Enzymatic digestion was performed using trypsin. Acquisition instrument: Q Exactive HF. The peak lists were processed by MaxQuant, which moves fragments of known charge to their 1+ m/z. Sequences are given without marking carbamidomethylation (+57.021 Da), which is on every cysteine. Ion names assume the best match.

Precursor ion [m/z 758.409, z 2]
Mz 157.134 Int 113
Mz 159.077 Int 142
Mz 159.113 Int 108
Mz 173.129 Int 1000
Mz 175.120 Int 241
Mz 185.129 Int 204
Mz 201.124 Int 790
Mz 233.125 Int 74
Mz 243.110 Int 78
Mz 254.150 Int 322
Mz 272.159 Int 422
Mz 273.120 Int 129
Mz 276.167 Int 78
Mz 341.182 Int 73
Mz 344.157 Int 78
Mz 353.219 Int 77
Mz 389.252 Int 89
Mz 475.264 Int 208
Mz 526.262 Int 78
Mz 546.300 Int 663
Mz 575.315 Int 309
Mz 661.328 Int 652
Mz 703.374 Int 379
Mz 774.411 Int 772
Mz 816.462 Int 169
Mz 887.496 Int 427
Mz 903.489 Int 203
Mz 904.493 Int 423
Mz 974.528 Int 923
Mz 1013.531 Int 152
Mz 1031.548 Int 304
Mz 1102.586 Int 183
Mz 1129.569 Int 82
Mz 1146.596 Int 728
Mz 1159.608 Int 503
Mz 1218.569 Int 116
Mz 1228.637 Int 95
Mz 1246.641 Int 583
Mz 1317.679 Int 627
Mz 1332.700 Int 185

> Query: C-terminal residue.
It is arginine (R).

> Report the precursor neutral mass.
The neutral mass is 1514.803 Da, from (m/z − 1.00728) × 2.

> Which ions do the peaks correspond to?
* 175.120 = y1 +R
* 276.167 = y2 +T
* 389.252 = y3 +I
* 575.315 = y5 +GE
* 703.374 = y6 +Q
* 816.462 = y7 +I
* 903.489 = y8 +S
* 1031.548 = y9 +Q
* 185.129 = b2 +IA
* 272.159 = b3 +S
* 1013.531 = y9-H2O
* 254.150 = b3-H2O
* 353.219 = b4-H2O
* 157.134 = a2

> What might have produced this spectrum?
IASVNQSIQGEITR
Confidence in the match: 99%

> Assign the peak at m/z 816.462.
At m/z 816.462 the ion is y7, which denotes the last 7 residues (IQGEITR), charge 1+.